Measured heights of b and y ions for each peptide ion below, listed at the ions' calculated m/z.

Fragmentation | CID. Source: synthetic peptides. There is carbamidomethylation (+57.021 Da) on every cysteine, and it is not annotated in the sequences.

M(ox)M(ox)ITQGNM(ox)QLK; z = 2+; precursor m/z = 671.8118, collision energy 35
260.197  5 <y2>
295.078  31 <b2>
325.171  1 <y5++>
353.681  1 <y6++>
388.255  5 <y3>
408.162  29 <b3>
468.234  2 <y8++>
509.210  16 <b4>
524.776  2 <y9++>
535.291  8 <y4>
637.268  16 <b5>
649.334  11 <y5>
694.290  4 <b6>
706.355  64 <y6>
808.333  4 <b7>
834.414  33 <y7>
935.461  100 <y8>
955.368  5 <b8>
1048.546  41 <y9>
1083.427  5 <b9>
1195.581  2 <y10>
1196.511  13 <b10>

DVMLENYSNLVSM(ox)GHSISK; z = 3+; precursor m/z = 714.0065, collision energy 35
215.103  5 <b2>
234.145  1 <y2>
286.164  1 <y5++>
314.674  1 <y6++>
346.143  14 <b3>
347.229  2 <y3>
388.192  1 <y7++>
431.708  4 <y8++>
434.261  1 <y4>
459.227  8 <b4>
481.242  1 <y9++>
537.784  1 <y10++>
571.320  1 <y5>
588.270  5 <b5>
594.806  2 <y11++>
628.341  1 <y6>
638.322  11 <y12++>
702.313  4 <b6>
719.853  1 <y13++>
775.377  1 <y7>
776.875  32 <y14++>
841.396  83 <y15++>
853.879  1 <b15++>
862.409  2 <y8>
865.376  2 <b7>
897.938  74 <y16++>
952.408  1 <b8>
953.937  1 <b17++>
961.477  1 <y9>
963.458  100 <y17++>
1066.451  1 <b9>
1179.535  1 <b10>
1188.604  1 <y11>

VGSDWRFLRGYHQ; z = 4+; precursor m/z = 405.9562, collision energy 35
147.076  11 <y1>
157.097  10 <b2>
220.779  1 <y5+++>
224.103  1 <y3++>
244.129  5 <b3>
258.473  1 <y6+++>
284.135  1 <y2>
307.496  1 <y7+++>
351.172  1 <b6++>
359.156  100 <b4>
359.530  100 <y8+++>
373.202  2 <b9+++>
387.206  2 <y6++>
392.209  4 <b10+++>
446.563  1 <b11+++>
447.199  1 <y3>
459.899  5 <y10+++>
460.741  1 <y7++>
481.248  1 <b8++>
488.909  53 <y11+++>
504.220  2 <y4>
545.235  1 <b5>
559.299  25 <b9++>
631.831  1 <y9++>
669.341  7 <b11++>
689.344  5 <y10++>
701.337  1 <b6>
732.860  1 <y11++>
761.371  1 <y12++>
920.474  1 <y7>

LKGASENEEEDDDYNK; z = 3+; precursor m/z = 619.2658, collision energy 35
212.613  1 <y3++>
229.142  1 <b5++>
242.186  8 <b2>
261.156  10 <y2>
270.127  1 <y4++>
293.663  1 <b6++>
299.208  1 <b3>
327.640  2 <y5++>
350.685  3 <b7++>
370.245  12 <b4>
385.154  3 <y6++>
415.206  17 <b8++>
424.219  20 <y3>
449.675  8 <y7++>
457.277  17 <b5>
479.727  45 <b9++>
514.196  7 <y8++>
539.246  18 <y4>
544.249  41 <b10++>
578.717  6 <y9++>
586.320  23 <b6>
601.762  63 <b11++>
635.739  8 <y10++>
654.273  38 <y5>
659.276  10 <b12++>
700.260  23 <y11++>
700.362  23 <b7>
716.789  29 <b13++>
743.776  18 <y12++>
769.300  100 <y6>
779.295  1 <y13++>
798.321  7 <b14++>
807.806  20 <y14++>
829.405  32 <b8>
871.853  3 <y15++>
898.342  97 <y7>
958.448  21 <b9>
1027.385  31 <y8>
1087.490  3 <b10>
1156.428  2 <y9>
1202.517  1 <b11>
1270.471  1 <y10>
1317.544  1 <b12>
1432.571  1 <b13>

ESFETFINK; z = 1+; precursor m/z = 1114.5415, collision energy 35
364.150  13 <b3>
374.240  33 <y3>
493.193  14 <b4>
521.308  56 <y4>
594.241  48 <b5>
622.356  100 <y5>
741.309  50 <b6>
751.398  28 <y6>
854.393  38 <b7>
898.467  32 <y7>
968.436  17 <b8>
985.499  39 <y8>

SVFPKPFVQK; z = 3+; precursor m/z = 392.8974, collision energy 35
147.113  1 <y1>
187.108  11 <b2>
261.158  1 <y4++>
275.171  1 <y2>
280.166  1 <b5++>
309.684  1 <y5++>
328.692  1 <b6++>
334.176  2 <b3>
373.732  2 <y6++>
374.240  2 <y3>
422.258  11 <y7++>
431.229  1 <b4>
451.760  1 <b8++>
495.792  100 <y8++>
515.790  1 <b9++>
521.308  1 <y4>
545.326  1 <y9++>
559.324  1 <b5>
618.361  1 <y5>
656.377  1 <b6>
746.456  1 <y6>
803.445  1 <b7>